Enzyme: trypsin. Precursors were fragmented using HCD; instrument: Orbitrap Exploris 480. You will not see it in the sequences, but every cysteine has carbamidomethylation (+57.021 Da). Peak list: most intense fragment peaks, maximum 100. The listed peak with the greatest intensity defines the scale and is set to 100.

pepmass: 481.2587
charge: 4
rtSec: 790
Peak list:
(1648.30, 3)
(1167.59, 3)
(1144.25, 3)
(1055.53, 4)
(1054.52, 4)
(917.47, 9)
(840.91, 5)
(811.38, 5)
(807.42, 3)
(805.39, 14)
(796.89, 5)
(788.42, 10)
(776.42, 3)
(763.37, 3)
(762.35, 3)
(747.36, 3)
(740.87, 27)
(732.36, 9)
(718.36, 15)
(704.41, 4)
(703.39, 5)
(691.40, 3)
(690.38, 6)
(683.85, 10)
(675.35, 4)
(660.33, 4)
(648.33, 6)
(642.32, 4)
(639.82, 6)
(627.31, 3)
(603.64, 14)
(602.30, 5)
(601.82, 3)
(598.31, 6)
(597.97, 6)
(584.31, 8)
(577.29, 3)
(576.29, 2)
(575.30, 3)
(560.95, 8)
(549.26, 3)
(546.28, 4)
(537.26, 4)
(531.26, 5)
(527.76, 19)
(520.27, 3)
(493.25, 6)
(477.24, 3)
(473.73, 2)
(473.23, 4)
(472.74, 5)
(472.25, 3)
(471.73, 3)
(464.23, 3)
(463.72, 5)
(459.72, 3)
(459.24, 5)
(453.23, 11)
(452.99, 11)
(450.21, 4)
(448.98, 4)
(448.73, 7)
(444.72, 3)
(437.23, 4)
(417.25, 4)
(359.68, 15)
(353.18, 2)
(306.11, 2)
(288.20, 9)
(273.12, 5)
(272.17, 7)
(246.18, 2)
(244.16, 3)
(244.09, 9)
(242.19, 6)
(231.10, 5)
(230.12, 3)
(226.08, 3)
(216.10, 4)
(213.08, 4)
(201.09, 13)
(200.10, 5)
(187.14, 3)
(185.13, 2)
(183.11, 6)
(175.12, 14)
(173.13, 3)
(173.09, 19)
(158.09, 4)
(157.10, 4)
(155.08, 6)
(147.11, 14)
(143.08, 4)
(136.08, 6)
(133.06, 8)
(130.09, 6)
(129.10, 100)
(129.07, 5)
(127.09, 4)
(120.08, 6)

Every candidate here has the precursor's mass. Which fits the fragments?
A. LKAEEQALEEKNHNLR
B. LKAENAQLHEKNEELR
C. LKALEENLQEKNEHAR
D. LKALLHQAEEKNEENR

B; LKAENAQLHEKNEELR. The b and y ion matches total 10 for A, 21 for B, 7 for C and 8 for D.

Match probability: 99%
Fragment assignments: {"y1-NH3": 158.09, "y1": 175.12, "b2": 242.19, "y2": 288.20, "y3": 417.25, "y15++++": 452.99, "y7++": 459.24, "y8++": 527.76, "y13+++": 537.26, "y4": 546.28, "y14+++": 560.95, "y9-H2O++": 575.30, "y9++": 584.31, "y15+++": 603.64, "y10-NH3++": 639.82, "y5-H2O": 642.32, "y10++": 648.33, "y5": 660.33, "y11-NH3++": 675.35, "y11++": 683.85, "y12-NH3++": 732.36, "y12++": 740.87, "y6": 788.42, "y13-NH3++": 796.89, "y13++": 805.39, "y14++": 840.91, "y7": 917.47, "y8": 1054.52, "y8 iso1": 1055.53, "y9": 1167.59}